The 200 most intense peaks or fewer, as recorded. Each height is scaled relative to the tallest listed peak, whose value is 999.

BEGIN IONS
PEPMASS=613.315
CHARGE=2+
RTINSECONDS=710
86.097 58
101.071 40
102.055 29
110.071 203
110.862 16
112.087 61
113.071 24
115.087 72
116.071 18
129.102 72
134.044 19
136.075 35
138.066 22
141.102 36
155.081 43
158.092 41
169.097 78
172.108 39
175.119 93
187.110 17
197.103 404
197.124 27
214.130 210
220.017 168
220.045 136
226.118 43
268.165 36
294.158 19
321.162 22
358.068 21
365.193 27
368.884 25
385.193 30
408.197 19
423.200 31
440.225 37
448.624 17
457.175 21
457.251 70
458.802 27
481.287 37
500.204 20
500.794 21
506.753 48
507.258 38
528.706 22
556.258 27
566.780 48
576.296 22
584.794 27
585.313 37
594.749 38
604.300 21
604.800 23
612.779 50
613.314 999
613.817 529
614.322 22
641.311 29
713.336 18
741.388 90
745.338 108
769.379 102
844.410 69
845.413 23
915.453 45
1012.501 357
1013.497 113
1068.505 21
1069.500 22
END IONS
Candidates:
- GRPAVC(+57.02)QPQGR (confidence 0.99)
Modified residues: carbamidomethylation on C6
Explained intensity: 72%
Bonds covered: 7 of 10
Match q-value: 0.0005
Order not fixed by the main ion series: G1-R2, P8-G10
Annotation: imm(Q) = 101.071, imm(R-NH3) = 112.087, int. PA-CO = 141.102, y1-NH3 = 158.092, int. PA = 169.097, y1 = 175.119, b2-NH3 = 197.103, b2 = 214.130, int. QP = 226.118, int. PAV = 268.165, b3-NH3 = 294.158, b6^2 = 321.162, b4-NH3 = 365.193, b7^2 = 385.193, y4-NH3 = 440.225, y4 = 457.251, b5 = 481.287, y9^2 = 506.753, y9^2 iso1 = 507.258, int. PAVC(+57.02)Q = 556.258, y10-NH3^2 = 576.296, y5 = 585.313, prec-NH3^2 = 604.800, prec^2 = 613.314, prec^2 iso1 = 613.817, prec^2 iso2 = 614.322, a7 = 741.388, y6 = 745.338, b7 = 769.379, y7 = 844.410, y7 iso1 = 845.413, y8 = 915.453, y9 = 1012.501, y9 iso1 = 1013.497

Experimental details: Proteolytic enzyme: trypsin. These are HCD spectra acquired on Q Exactive HF.